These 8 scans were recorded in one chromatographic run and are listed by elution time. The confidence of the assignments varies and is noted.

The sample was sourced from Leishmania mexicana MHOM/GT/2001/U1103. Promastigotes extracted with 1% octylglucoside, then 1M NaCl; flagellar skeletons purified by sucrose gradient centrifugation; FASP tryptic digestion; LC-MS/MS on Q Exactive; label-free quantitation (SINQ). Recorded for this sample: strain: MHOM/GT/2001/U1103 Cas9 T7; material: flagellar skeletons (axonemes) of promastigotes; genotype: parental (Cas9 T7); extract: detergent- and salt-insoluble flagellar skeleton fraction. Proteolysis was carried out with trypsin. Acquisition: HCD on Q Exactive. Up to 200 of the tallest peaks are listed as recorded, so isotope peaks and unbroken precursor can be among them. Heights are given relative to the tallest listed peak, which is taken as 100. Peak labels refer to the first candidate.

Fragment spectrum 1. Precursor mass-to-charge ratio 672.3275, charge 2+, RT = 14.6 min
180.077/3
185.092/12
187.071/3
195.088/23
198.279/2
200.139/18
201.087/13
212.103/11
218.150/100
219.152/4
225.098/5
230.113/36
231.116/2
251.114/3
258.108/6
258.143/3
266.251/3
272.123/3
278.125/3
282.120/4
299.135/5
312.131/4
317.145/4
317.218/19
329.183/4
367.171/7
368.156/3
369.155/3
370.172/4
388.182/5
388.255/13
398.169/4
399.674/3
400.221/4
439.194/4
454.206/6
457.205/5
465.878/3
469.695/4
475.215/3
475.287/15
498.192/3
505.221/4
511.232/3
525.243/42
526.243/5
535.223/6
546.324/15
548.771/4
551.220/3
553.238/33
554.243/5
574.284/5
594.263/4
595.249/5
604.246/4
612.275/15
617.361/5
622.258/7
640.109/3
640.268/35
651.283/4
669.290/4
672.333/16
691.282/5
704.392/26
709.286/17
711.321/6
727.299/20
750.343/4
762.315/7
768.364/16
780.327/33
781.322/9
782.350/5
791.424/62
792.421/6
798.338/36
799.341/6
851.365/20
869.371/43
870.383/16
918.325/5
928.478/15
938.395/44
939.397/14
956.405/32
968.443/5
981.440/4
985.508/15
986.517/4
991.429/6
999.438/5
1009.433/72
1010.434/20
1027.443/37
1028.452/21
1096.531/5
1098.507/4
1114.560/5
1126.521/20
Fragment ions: no assignments
Ranking: no peptide assigned

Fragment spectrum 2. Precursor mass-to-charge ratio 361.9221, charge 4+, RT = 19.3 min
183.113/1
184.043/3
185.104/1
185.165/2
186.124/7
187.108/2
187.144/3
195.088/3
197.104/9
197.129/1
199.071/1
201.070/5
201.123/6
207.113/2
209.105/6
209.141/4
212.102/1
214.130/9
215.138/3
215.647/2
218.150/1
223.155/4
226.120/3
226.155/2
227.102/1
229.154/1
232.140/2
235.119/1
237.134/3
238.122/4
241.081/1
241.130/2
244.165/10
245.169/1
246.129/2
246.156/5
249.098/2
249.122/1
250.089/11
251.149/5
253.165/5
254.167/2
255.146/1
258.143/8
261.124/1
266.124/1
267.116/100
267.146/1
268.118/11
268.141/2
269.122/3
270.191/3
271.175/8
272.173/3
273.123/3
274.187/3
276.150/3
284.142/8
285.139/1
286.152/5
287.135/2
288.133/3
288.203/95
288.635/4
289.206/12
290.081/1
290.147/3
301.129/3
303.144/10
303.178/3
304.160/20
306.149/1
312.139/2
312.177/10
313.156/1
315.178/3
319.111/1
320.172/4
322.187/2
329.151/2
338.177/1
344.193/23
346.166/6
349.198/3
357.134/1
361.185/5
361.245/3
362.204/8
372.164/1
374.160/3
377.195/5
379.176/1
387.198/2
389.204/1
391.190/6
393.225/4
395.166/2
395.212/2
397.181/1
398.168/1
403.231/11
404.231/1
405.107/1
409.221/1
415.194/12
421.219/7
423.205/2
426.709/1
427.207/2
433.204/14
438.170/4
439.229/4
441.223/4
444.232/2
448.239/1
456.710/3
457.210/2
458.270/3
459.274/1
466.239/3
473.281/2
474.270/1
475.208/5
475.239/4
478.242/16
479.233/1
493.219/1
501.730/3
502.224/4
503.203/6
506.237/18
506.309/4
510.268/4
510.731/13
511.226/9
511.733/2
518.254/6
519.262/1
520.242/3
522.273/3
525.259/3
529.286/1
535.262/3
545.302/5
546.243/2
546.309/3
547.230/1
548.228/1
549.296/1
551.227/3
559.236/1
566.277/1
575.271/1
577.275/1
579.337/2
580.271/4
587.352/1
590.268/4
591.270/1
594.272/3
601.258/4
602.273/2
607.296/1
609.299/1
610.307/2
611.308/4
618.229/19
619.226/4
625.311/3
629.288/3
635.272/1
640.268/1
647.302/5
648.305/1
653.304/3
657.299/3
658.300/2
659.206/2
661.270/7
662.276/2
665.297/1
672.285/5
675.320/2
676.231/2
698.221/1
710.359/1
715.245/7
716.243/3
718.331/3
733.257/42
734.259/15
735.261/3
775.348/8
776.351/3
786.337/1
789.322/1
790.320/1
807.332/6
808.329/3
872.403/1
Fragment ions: 312.177 y2 +HR, 475.239 y3 +Y, 238.122 y3++, 590.268 y4 +D, 718.331 y6 +GA, 775.348 y7 +G, 456.710 y8++ +H, 506.237 y9++ +V, 379.176 y7-H2O++, 657.299 y12-NH3++, 653.304 b6-NH3, 186.124 a2, 457.210 y8++ isotope, 591.270 y4 isotope, 776.351 y7 isotope
Ranking:
* NVYGVHGGADYHR (prob. 0.75)

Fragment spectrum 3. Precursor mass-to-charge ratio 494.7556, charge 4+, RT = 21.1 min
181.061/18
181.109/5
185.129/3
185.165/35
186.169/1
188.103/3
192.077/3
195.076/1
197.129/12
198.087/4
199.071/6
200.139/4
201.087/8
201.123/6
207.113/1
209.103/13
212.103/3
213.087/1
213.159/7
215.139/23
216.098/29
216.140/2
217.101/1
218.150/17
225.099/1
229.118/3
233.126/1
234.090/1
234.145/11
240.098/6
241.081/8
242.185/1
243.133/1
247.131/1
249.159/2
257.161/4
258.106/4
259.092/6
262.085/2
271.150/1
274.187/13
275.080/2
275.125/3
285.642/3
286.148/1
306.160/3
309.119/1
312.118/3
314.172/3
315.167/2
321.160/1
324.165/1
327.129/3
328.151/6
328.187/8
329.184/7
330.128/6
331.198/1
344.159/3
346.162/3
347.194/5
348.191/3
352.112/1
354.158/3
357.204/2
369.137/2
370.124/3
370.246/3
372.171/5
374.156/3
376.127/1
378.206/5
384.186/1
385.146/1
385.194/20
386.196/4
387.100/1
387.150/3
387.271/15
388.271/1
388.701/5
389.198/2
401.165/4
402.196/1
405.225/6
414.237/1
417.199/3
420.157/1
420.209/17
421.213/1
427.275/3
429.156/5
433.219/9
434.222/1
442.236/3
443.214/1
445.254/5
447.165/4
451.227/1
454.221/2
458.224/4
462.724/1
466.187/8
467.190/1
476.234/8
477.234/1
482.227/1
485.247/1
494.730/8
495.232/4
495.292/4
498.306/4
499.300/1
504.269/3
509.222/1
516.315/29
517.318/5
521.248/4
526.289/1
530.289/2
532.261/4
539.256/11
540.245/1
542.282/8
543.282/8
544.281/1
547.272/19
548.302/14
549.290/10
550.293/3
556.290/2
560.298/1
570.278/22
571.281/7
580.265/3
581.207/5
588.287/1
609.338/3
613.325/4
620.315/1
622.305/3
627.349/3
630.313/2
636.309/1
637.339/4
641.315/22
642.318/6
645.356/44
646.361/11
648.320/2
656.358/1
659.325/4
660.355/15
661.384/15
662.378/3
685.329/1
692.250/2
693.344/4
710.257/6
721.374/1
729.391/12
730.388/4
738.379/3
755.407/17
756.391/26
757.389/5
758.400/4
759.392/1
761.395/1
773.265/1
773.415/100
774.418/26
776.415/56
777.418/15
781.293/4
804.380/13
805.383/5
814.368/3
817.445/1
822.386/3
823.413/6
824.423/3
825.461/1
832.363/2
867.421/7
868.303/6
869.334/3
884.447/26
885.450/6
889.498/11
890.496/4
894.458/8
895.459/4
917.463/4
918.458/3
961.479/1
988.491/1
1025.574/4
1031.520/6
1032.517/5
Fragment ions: no assignments
Ranking: no reliable match
Part of the spectrum fits: EIAHHAYLAEEAK, 3+, precursor 494.58. Ions: 218.150 y2, 243.133 b2, 314.172 b3, 347.194 y3, 451.227 b4, 476.234 y4, 547.272 y5, 588.287 b5, 659.325 b6, 660.355 y6, 822.386 b7, 894.458 y8, 1031.520 y9

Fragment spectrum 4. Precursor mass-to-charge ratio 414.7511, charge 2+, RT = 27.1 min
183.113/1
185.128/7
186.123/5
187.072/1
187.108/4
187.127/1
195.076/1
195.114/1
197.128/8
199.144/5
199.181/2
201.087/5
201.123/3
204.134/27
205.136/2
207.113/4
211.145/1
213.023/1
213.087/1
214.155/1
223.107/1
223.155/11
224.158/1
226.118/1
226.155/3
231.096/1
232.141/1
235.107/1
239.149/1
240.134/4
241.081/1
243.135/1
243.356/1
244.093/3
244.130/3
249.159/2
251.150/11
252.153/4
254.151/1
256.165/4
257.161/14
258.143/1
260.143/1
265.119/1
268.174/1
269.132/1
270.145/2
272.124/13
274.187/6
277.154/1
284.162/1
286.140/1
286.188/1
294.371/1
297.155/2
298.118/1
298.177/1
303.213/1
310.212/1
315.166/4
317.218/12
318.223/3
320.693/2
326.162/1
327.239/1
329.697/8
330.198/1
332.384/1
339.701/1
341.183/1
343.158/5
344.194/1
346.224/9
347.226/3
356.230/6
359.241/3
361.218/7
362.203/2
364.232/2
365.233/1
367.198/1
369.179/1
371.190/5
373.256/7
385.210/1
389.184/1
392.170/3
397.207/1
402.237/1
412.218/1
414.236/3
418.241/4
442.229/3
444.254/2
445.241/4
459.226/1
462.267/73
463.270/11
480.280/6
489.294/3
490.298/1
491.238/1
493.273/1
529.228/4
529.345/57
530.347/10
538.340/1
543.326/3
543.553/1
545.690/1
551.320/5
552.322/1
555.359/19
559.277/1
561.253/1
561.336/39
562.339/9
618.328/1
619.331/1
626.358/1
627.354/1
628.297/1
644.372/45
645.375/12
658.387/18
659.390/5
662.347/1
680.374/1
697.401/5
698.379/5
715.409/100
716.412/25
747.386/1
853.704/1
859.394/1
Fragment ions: 274.187 y2 +VR, 361.218 y3 +S, 462.267 y4 +T, 561.336 y5 +V, 658.387 y6 +P, 329.697 y6++, 715.409 y7 +G, 257.161 y2-NH3, 344.194 y3-NH3, 444.254 y4-H2O, 445.241 y4-NH3, 543.326 y5-H2O, 320.693 y6-H2O++, 697.401 y7-H2O, 698.379 y7-NH3, 183.113 int. VT-H2O, 187.108 int. SV, 197.128 int. PV, 201.123 int. VT, 254.151 int. GPV, 298.177 int. PVT, 385.210 int. PVTS, 330.198 y6++ isotope, 463.270 y4 isotope, 562.339 y5 isotope, 659.390 y6 isotope, 716.412 y7 isotope
Ranking:
* IGPVTSVR (prob. 0.90)
PTMs: none | Calculated monoisotopic mass: 827.4865 Da | Mass error: +1.4 ppm | Explained intensity: 46% | Residues whose order the peaks leave open: V7-R8
Probably co-isolated: MKETAEAYLGK, 3+, precursor 414.21. Ions: 204.134 y2, 260.143 b2, 317.218 y3, 389.184 b3, 480.280 y4, 551.320 y5

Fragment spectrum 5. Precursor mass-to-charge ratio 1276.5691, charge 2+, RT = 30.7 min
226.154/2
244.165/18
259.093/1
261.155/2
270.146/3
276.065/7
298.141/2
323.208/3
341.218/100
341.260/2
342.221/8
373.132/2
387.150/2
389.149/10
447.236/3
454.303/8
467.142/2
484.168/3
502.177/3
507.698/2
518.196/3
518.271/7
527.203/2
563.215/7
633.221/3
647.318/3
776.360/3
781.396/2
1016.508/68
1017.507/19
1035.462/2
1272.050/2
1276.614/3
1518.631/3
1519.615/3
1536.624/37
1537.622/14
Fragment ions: no assignments
Ranking: none found

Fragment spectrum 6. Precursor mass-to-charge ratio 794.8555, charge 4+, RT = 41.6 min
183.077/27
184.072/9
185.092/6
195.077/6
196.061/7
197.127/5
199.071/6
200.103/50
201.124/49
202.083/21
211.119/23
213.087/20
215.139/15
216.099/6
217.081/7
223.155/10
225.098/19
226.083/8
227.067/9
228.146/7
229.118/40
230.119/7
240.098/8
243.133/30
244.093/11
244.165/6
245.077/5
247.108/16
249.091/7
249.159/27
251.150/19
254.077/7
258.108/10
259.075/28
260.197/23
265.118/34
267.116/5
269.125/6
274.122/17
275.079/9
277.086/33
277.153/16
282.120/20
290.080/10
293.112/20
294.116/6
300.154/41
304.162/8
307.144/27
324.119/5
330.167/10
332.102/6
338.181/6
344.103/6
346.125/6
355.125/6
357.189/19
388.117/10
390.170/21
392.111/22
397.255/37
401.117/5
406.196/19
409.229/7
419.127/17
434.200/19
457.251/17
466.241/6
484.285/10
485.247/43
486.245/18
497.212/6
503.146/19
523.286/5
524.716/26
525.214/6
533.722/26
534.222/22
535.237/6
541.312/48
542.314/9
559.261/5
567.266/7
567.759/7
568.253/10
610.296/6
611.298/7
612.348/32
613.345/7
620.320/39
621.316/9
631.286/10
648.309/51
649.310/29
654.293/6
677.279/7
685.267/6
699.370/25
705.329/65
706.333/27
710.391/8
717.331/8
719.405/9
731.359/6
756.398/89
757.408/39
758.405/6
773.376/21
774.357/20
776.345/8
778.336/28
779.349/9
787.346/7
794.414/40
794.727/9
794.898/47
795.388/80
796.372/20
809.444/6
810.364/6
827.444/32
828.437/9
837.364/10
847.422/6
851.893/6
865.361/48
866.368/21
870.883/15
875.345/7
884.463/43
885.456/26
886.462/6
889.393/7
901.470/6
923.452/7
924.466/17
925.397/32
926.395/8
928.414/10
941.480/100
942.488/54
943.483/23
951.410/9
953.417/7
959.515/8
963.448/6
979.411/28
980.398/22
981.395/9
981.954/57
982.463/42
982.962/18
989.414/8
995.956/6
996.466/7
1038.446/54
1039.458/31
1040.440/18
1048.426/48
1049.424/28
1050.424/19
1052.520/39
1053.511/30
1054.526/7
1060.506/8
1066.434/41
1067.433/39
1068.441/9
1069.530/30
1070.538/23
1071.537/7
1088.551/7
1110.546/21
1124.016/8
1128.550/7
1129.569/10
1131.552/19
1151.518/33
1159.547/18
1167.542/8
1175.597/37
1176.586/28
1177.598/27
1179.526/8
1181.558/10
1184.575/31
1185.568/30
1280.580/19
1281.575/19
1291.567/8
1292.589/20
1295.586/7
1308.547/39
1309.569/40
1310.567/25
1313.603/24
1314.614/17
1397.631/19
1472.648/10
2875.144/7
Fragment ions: 434.200 y4, 282.120 y5++ +E, 677.279 y6 +N, 778.336 y7 +T, 925.397 y8 +F, 1167.542 y10 +EL, 870.883 y14++, 995.956 y16++ +HL, 1124.016 y18++ +QQ, 1159.547 y19++ +A, 200.103 b2 +AQ, 1309.569 y11-H2O, 183.077 b2-NH3, 1040.440 b9-H2O, 926.395 y8 isotope, 996.466 y16++ isotope, 1310.567 y11-H2O isotope
Ranking:
* AQLC[Carbamidomethyl]EEQAQQHLREQC[Carbamidomethyl]ELFTNESGDR (prob. 0.90)
PTMs: carbamidomethylation on C4 and carbamidomethylation on C16 | Calculated monoisotopic mass: 3175.4047 Da | Mass error: -3.7 ppm | Explained intensity: 9% | Protein: Uncharacterized protein (LMXM_08_29_0350, E9AM44) | Taxon: Leishmania mexicana | Residues whose order the peaks leave open: A1-Q2, L3-Q7, H11-L12, R13-C16, E17-L18, S23-R26

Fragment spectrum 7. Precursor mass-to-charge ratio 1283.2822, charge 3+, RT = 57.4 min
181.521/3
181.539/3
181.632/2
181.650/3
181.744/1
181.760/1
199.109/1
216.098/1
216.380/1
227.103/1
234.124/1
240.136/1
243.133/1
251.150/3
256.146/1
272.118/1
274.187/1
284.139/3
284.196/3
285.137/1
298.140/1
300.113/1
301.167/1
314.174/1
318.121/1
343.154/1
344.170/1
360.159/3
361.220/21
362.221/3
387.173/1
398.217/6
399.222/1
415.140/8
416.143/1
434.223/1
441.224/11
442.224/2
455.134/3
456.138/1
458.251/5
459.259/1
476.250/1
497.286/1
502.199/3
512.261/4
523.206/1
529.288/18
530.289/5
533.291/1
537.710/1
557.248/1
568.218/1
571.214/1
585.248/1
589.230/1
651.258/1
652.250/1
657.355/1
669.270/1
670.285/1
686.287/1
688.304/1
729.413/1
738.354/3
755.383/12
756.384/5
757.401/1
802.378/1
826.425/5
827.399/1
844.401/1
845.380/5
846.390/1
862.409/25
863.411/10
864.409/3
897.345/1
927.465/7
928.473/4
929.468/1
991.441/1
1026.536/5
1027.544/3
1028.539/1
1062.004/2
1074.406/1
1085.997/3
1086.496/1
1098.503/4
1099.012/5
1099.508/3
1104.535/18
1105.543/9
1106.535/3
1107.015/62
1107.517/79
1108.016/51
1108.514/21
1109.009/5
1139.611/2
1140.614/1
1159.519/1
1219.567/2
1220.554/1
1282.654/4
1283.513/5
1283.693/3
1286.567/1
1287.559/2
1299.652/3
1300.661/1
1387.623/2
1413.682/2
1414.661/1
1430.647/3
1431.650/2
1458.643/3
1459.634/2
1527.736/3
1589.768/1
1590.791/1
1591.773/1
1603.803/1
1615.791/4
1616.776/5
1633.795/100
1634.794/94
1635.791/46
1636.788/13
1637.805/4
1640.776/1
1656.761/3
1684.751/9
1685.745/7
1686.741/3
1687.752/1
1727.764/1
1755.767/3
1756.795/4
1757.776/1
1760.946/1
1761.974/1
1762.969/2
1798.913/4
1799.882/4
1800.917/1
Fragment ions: no assignments
Ranking: not identified

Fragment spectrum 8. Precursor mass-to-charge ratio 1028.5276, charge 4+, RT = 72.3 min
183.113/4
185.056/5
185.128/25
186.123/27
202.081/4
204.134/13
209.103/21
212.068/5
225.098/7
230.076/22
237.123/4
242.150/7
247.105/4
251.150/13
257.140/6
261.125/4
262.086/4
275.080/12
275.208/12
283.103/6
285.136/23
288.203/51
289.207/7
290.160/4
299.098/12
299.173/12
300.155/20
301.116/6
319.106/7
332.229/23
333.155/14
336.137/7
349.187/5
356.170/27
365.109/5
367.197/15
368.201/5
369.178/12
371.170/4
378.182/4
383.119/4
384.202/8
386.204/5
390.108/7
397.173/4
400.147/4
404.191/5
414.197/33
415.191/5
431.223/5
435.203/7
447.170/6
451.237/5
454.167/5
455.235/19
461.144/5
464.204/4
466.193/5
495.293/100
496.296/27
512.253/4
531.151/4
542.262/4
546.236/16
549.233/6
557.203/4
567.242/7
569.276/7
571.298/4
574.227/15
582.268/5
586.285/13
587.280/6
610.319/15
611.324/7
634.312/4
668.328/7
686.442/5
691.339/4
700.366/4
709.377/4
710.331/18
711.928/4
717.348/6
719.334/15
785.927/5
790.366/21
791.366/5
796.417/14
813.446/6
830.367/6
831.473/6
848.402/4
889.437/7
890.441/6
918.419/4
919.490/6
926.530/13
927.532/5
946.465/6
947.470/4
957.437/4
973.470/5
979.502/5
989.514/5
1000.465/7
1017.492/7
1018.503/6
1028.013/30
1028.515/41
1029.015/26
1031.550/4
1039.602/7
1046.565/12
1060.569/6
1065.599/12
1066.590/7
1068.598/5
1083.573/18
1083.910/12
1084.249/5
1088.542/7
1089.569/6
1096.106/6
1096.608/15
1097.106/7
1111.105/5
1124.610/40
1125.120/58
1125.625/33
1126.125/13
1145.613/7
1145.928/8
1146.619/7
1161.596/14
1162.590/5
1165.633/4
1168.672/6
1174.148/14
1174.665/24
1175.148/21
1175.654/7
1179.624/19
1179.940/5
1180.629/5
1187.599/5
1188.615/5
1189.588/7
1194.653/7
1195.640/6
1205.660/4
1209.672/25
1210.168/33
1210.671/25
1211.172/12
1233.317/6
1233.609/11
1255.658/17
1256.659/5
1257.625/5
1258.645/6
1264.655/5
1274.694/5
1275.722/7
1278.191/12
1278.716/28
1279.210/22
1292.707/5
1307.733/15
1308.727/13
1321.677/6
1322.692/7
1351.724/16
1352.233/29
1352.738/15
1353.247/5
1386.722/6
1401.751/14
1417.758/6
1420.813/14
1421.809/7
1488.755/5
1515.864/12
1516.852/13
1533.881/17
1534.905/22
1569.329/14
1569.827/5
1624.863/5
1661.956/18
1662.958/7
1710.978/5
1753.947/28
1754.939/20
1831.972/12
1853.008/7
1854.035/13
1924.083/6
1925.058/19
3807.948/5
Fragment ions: no assignments
Ranking: no confident match